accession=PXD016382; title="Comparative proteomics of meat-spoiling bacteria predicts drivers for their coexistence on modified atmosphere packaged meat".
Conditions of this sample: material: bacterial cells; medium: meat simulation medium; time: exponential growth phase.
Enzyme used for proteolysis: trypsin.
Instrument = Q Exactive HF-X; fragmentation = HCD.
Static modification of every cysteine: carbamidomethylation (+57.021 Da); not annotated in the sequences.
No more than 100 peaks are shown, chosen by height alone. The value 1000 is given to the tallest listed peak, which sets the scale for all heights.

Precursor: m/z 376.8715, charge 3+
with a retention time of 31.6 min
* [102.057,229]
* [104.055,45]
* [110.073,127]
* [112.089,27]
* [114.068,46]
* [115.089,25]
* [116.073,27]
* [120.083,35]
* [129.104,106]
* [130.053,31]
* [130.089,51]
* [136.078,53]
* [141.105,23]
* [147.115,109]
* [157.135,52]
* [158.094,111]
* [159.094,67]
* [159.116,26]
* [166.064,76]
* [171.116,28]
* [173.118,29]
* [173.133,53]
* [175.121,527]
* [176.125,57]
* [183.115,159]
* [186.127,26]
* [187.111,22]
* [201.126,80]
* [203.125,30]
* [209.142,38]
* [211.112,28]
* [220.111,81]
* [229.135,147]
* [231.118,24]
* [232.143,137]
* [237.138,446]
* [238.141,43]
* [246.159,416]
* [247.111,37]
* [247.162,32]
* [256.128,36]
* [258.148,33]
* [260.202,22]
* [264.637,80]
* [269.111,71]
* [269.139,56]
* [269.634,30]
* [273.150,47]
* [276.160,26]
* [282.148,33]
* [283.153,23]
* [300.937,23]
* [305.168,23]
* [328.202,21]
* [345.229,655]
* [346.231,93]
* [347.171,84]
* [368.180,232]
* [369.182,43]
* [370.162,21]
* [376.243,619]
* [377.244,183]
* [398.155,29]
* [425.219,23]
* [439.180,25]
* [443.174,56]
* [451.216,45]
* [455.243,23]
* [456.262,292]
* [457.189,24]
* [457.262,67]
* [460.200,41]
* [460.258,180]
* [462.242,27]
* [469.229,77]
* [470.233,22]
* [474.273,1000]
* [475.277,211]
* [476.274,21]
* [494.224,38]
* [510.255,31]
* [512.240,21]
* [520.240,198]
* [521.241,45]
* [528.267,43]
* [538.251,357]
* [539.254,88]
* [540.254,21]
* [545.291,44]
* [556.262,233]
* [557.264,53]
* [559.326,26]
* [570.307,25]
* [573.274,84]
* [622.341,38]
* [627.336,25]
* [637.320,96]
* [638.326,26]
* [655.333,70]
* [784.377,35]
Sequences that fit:
- VHMTSVEVAR, near certain, 99%
Modifications: none
Theoretical neutral mass: 1127.5757 Da
Error: +15.0 ppm
Bond coverage: 8 of 9
Neutral mass: 1127.593 Da
Order taken from the database: V1-H2
Identified fragments: 102.057 immonium E, 104.055 immonium M, 110.073 immonium H, 112.089 immonium R-NH3, 158.094 y1-NH3, 159.116 internal SV-CO, 171.116 internal VA, 173.118 y3 2+, 175.121 y1, 176.125 y1 isotope, 187.111 internal SV, 209.142 a2, 229.135 y2-NH3, 237.138 b2, 238.141 b2 isotope, 246.159 y2, 247.162 y2 isotope, 269.111 internal HM, 328.202 y3-NH3, 345.229 y3, 346.231 y3 isotope, 368.180 b3, 369.182 b3 isotope, 370.162 internal HMT, 451.216 b4-H2O, 456.262 y4-H2O, 457.189 internal HMTS, 457.262 y4-H2O isotope, 469.229 b4, 470.233 b4 isotope, 474.273 y4, 475.277 y4 isotope, 528.267 a5, 538.251 b5-H2O, 539.254 b5-H2O isotope, 540.254 b5-H2O 2nd isotope, 556.262 b5, 557.264 b5 isotope, 627.336 a6, 637.320 b6-H2O, 638.326 b6-H2O isotope, 655.333 b6, 784.377 b7